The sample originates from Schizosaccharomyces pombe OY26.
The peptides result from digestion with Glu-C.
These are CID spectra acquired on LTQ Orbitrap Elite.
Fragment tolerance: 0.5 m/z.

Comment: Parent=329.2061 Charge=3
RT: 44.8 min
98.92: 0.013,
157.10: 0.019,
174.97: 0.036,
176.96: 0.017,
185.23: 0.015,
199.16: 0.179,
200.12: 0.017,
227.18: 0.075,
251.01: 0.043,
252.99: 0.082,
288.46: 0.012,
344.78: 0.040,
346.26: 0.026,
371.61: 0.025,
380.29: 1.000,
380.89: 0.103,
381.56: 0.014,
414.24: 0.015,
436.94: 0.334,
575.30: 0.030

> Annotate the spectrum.
mz,ion
346.26,y3
575.30,y5
344.78,y6(2+)
380.29,y7(2+)
436.94,y8(2+)
227.18,b2
199.16,a2

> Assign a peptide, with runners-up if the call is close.
LLAINDKKA (99%)

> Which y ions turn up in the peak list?
y3, y5, y6, y7 and y8.

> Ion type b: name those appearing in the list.
b2.

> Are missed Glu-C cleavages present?
None.